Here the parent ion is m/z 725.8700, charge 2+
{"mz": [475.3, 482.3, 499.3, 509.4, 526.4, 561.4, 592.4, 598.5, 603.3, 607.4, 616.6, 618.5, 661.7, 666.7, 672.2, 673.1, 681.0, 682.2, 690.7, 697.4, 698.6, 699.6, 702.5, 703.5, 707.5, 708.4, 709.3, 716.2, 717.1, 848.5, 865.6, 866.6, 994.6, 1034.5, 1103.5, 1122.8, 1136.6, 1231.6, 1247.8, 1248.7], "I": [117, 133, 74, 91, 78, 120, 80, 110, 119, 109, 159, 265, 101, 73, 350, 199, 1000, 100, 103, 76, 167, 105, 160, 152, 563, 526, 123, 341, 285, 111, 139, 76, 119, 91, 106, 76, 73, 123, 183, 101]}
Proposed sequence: SQLQEYVQRDGK (99%)
Molecular formula: C61H99N19O22 | Explained intensity: 21% | Backbone bonds with an ion: 8 of 11 | Protein match: Ribonuclease 3 (rnc, P51833) | Location: 178-189 | Observed mass: 1449.725 Da
Ion assignments: y4 (475.3), y5 (603.3), y6 (702.5), y7 (865.6), y8 (994.6), y9 (1122.8), y10^2+ (618.5), b7 (848.5), b10 (1247.8), y7 M+1 (866.6), b10 M+1 (1248.7)

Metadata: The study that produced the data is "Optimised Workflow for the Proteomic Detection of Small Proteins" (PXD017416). Taxonomy: Bacillus subtilis subsp. subtilis str. 168. Conditions of this sample: strain: 168 trp+; material: cells (intracellular proteins); extract: Lys-C digest; method: LTQ Orbitrap Elite, CID. Frag. method: CID. Fragments were measured at unit resolution, so match them within 0.5 m/z.